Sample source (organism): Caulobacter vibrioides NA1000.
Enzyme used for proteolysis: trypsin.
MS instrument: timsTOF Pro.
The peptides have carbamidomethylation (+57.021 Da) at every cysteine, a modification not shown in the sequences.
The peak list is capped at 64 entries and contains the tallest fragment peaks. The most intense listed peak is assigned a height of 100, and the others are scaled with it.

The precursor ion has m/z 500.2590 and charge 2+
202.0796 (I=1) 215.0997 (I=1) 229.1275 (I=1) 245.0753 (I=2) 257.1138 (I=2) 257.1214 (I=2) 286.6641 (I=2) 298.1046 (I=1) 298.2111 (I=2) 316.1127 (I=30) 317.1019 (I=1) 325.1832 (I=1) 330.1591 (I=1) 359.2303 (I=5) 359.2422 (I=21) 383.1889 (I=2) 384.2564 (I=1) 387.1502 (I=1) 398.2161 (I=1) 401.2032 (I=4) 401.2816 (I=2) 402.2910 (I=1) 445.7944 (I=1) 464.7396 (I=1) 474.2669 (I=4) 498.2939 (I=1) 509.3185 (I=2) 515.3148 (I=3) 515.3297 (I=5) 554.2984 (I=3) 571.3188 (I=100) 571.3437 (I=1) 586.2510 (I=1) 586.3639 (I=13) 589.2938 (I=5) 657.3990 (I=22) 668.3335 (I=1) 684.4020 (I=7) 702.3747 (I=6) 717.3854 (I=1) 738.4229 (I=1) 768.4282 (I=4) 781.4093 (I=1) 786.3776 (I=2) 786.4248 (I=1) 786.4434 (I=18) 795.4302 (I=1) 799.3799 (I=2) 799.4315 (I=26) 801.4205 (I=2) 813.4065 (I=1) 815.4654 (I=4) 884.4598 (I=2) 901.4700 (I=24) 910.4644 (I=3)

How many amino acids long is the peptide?
Number of residues: 9.

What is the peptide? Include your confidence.
AEDIPDLAR
Certainty: high, 99%

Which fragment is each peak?
359.2422 y(3), 474.2669 y(4), 571.3188 y(5), 684.4020 y(6), 799.4315 y(7), 464.7396 y(8)^2, 316.1127 b(3), 229.1275 y(2)-NH3, 910.4644 y(8)-H2O, 298.1046 b(3)-H2O, 245.0753 int(ED)
Another precursor seems to contribute: VDEAANLLR (2+), giving 515.3297 y(4), 586.3639 y(5), 657.3990 y(6), 786.4434 y(7), 901.4700 y(8)